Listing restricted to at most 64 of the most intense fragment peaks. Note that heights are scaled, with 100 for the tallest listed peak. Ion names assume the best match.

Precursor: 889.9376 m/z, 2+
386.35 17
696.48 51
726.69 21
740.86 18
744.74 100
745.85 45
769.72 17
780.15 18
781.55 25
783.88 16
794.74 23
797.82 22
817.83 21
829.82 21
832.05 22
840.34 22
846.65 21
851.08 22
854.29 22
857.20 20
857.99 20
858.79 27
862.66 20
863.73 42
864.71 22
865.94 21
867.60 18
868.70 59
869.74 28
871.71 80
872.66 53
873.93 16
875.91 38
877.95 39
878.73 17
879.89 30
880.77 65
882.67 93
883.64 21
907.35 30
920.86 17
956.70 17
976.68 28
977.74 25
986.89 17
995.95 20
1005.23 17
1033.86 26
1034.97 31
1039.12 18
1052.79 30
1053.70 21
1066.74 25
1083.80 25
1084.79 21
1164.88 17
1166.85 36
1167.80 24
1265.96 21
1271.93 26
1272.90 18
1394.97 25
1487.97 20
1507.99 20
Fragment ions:
  386.35 y3
  696.48 y5
  882.67 y6
  995.95 y7
  1052.79 y8
  1166.85 y9
  1265.96 y10
  1394.97 y11
  797.82 y13^2+
  1083.80 b10
  1507.99 b13
  1066.74 b10-NH3
  883.64 y6 13C
  1053.70 y8 13C
  1084.79 b10 13C
  1167.80 y9 13C
ID: NAAQEVNGIWFYNPR (99%)
Modifications: none | Monoisotopic mass: 1777.8536 Da | Precursor mass error: +3.9 ppm | Bonds covered: 10 of 14 | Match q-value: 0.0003 | Residues whose order the peaks leave open: N1-A2, A3-Q4, F11-Y12, P14-R15

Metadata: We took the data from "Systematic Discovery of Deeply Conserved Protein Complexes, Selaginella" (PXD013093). Organism: Selaginella moellendorffii. Experimental condition: run type: fraction series; material: green tissue; extract: native protein extract, size exclusion chromatography; fraction: SEC fraction 30. Proteins were digested with trypsin. The mass spectrometer used for acquisition was Orbitrap Fusion Lumos. Expect fragment mass errors of up to 0.5 m/z.